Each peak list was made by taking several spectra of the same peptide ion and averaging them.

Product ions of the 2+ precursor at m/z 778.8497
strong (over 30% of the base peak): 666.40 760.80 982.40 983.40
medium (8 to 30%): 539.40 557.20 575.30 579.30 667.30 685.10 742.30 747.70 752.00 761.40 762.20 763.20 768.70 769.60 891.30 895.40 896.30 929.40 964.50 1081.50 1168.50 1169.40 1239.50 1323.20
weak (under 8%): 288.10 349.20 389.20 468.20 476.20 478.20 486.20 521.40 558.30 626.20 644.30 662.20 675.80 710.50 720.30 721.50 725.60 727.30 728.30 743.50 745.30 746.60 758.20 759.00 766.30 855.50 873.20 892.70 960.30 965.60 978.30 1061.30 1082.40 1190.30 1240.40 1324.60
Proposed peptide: TSEASVSTQSTEDSK - 99%
Elemental formula: C60H101N17O31
Share of listed intensity explained: 56%
Bond coverage: 10 of 14
From protein: Uncharacterized protein C7orf57 homolog (A0JPQ1)
Protein's organism: Rattus norvegicus
Ion assignments: 349.20 (y3), 389.20 (b4), 476.20 (b5), 478.20 (y4), 557.20 (b6-H2O), 558.30 (b6-H2O 13C), 575.30 (b6), 579.30 (y5), 644.30 (b7-H2O), 662.20 (b7), 666.40 (y6), 667.30 (y6 13C), 685.10 (y13++), 745.30 (b8-H2O), 891.30 (b9), 895.40 (y8), 896.30 (y8 13C), 960.30 (b10-H2O), 964.50 (y9-H2O), 978.30 (b10), 982.40 (y9), 983.40 (y9 13C), 1081.50 (y10), 1082.40 (y10 13C), 1168.50 (y11), 1169.40 (y11 13C), 1239.50 (y12), 1240.40 (y12 13C)

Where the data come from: The sample under study is from Rattus norvegicus. Spectra were acquired by CID fragmentation. Fragment masses are of low resolution, good to about 0.5 m/z.